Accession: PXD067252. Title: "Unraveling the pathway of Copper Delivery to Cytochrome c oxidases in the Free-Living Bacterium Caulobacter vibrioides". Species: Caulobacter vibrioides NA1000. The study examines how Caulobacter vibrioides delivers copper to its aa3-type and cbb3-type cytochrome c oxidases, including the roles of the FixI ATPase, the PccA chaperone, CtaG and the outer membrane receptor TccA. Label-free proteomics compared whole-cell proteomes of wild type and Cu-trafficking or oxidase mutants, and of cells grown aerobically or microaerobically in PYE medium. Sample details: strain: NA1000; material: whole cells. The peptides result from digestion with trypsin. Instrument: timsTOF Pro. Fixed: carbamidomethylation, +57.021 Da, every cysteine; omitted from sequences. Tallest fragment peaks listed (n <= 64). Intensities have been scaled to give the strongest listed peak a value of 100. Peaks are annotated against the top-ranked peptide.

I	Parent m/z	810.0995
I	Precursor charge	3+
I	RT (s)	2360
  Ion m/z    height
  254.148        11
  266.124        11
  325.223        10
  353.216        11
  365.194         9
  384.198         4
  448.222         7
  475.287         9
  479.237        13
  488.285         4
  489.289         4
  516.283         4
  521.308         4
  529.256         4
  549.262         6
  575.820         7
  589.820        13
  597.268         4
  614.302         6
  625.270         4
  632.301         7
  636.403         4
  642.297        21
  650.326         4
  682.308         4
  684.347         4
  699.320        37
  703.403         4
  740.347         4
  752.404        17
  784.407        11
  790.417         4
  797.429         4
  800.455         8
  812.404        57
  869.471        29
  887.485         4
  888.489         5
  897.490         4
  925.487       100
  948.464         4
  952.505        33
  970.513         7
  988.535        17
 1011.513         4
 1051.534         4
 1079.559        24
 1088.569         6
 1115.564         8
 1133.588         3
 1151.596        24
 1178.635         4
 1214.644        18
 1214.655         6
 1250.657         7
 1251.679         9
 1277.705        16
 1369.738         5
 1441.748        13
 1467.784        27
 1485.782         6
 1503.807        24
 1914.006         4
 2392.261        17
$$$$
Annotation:
475.287,y5
703.403,y7 +EV
800.455,y8 +P
887.485,y9 +S
988.535,y10 +T
1151.596,y11 +Y
1250.657,y12 +V
1503.807,y15 +PGV
752.404,y15++
266.124,b3 +AGH
365.194,b4 +V
479.237,b5 +N
642.297,b6 +Y
699.320,b7 +G
812.404,b8 +I
925.487,b9 +I
1079.559,b11 +PG
1178.635,b12 +V
589.820,b12++
1277.705,b13 +V
869.471,y9-H2O
970.513,y10-H2O
1133.588,y11-H2O
1485.782,y15-H2O
625.270,b6-NH3
614.302,a6
784.407,a8
897.490,a9
1214.644,parent++
254.148,internal PGV
353.216,internal PGVV
448.222,internal NYGI
516.283,internal PGVVY
Suggested sequence: AGHVNYGIIPGVVYTSPEVATVGK 0.99
Modifications: none | Elemental formula: C111H174N28O33 | Monoisotopic mass: 2427.2798 Da | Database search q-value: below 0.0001 | Protein: Dihydrolipoyl dehydrogenase (CCNA_00346, A0A0H3C3C8) | Precursor neutral mass: 2427.277 Da